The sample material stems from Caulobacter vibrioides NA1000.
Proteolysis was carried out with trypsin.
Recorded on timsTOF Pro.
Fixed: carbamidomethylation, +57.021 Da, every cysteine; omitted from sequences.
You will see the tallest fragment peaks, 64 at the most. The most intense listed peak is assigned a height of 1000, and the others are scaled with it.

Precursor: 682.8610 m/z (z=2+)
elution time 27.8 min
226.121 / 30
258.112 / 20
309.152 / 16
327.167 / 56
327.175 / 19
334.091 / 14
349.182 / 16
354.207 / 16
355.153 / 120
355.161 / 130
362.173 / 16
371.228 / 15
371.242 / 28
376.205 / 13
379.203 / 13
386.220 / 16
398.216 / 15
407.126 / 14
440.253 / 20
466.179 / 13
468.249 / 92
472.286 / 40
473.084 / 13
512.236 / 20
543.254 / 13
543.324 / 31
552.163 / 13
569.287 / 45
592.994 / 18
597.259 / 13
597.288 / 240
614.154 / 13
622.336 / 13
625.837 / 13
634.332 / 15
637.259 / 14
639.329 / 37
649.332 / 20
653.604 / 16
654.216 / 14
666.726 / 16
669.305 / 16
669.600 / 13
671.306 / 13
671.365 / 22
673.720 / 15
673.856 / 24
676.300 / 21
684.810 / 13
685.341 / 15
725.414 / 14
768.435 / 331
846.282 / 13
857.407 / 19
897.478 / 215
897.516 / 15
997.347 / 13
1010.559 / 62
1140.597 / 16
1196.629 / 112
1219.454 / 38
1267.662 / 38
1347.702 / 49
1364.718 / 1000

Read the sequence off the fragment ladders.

With m/z 682.8610 and charge 2+, the precursor has a neutral mass of 1363.707 Da.

y ladder, read from the C-terminal end, beginning with water plus a proton (19.018):
y ion 371.242: +352.224 = a stretch that the mass alone does not identify
y ion 472.286: +101.044 = T
y ion 543.324: +71.038 = A
y ion 768.435: +225.111 = a gap that could be P + Q
y ion 897.478: +129.043 = E
y ion 1010.559: +113.081 = L/I
y ion 1196.629: +186.070 = a gap that could be W, or A + D, or E + G
y ion 1267.662: +71.033 = A
From the last y ion to the whole peptide (MH+): 97.05 = P

b series, reading in from the N-terminus, initial value a proton (1.007):
b ion 226.121: +225.114 = a gap that could be P + Q
b ion 355.161: +129.040 = E
b ion 468.249: +113.088 = L/I
b ion 597.288: +129.039 = E

The complement of y 1196.629 lies 57.03 from b 226.121: G

These singly charged ions give only part of the sequence: PAGELE[225.111]AT[352.224]. L = Leu or Ile.

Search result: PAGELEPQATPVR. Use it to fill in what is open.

225.111: PQ, 225.111 by calculation
352.224: PVR, 352.222 by calculation
Peptide mass: 1363.710 Da (calculated).

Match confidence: 0.99
Identified fragments: 371.242 [y3], 472.286 [y4], 543.324 [y5], 768.435 [y7], 897.478 [y8], 1010.559 [y9], 1196.629 [y11], 1267.662 [y12], 634.332 [y12^2], 226.121 [b3], 355.161 [b4], 468.249 [b5], 597.288 [b6], 354.207 [y3-NH3], 376.205 [y7-NH3^2], 327.167 [a4], 440.253 [a5], 673.856 [p-H2O^2], 1364.718 [p]